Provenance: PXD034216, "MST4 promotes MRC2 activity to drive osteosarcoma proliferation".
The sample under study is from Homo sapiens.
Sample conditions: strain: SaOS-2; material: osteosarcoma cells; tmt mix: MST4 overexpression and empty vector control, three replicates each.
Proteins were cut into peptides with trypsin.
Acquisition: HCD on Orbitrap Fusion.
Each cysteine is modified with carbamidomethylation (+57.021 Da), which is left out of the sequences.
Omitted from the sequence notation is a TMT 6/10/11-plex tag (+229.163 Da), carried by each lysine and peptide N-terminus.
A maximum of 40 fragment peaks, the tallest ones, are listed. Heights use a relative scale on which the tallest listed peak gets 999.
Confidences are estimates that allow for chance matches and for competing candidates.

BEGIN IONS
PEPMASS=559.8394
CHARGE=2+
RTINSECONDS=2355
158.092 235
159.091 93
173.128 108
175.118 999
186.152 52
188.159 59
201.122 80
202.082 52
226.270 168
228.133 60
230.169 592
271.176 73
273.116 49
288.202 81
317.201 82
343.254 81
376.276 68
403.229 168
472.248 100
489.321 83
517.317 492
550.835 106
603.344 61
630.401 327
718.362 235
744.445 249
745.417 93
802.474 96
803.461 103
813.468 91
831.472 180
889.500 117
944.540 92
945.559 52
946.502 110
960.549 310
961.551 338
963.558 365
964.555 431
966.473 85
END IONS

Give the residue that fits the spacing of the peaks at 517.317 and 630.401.
Observed difference: 113.084. Matching residue: leucine or isoleucine (L/I). Residue mass: 113.084.

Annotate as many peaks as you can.
175.118 y1, 288.202 y2, 802.474 y7, 317.201 b1, 517.317 b3, 630.401 b4, 744.445 b5, 831.472 b6, 158.092 y1-NH3, 271.176 y2-NH3, 472.248 y4-NH3, 813.468 b6-H2O, 489.321 a3, 550.835 precursor-H2O++, 173.128 SL-CO internal, 201.122 SL internal, 202.082 NS internal, 228.133 IN internal, 230.169 tag ion

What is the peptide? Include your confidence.
#1 SSLINSLR | 99%

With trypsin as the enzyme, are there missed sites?
Zero.